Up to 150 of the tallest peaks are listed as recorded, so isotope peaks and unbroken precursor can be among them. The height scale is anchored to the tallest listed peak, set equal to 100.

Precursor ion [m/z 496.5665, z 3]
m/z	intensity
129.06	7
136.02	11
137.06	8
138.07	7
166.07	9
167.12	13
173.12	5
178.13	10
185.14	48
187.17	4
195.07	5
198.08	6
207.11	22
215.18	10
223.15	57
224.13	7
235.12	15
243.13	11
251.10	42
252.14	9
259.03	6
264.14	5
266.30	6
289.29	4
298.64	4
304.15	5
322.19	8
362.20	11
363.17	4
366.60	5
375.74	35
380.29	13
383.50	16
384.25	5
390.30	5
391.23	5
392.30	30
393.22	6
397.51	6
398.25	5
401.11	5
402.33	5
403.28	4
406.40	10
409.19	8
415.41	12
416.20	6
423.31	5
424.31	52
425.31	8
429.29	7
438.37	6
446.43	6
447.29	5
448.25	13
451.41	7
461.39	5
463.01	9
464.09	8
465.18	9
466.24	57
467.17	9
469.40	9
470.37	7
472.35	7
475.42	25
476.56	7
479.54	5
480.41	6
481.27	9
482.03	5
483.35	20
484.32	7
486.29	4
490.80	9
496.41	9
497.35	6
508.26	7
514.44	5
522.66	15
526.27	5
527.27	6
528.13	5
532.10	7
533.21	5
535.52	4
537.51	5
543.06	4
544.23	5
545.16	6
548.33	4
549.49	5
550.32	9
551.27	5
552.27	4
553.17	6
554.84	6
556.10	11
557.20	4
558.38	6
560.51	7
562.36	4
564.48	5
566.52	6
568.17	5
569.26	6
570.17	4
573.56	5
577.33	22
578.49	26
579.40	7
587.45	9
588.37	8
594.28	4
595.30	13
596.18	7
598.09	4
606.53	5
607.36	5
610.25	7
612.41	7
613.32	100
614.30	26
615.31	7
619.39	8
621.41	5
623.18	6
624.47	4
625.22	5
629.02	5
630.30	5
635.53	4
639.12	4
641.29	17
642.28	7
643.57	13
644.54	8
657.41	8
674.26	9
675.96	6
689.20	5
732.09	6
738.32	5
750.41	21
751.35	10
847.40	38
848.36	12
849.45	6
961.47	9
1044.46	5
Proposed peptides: {"HLEM[Oxidation]NPHFGSHR[Label:13C(6)15N(4)]": 0.99}
Molecular formula: C57[13C]6H92N18[15N]4O18S | Calculated monoisotopic mass: 1486.6763 Da | Intensity explained: 43% | Bond coverage: 10 of 11 | Protein: ATP-dependent RNA helicase A (DHX9, Q08211) | Organism: Homo sapiens
Assigned peaks: y1 185.14; y2 322.19; y3 409.19; y4 466.24; y5 613.32; y6 750.41; y6(2+) 375.74; y7 847.40; y7(2+) 424.31; y8 961.47; y8(2+) 481.27; y10(2+) 619.39; b3 380.29; b4 527.27; b5 641.29; b6 738.32; y1-H2O 167.12; y3-H2O 391.23; y4-H2O 448.25; y5-H2O 595.30; y7-H2O(2+) 415.41; b3-H2O 362.20; a2 223.15; b2 or y6(3+) 251.10; precursor-H2O(3+) 490.80; y4+i 467.17; y5+i 614.30; b5+i 642.28; y6+i 751.35; y7+i 848.36

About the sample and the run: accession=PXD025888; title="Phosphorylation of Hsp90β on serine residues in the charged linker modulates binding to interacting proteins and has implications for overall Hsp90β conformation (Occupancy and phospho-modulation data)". The sample is from Homo sapiens. Run on Orbitrap Fusion. Fragment m/z values are accurate only to about 0.5.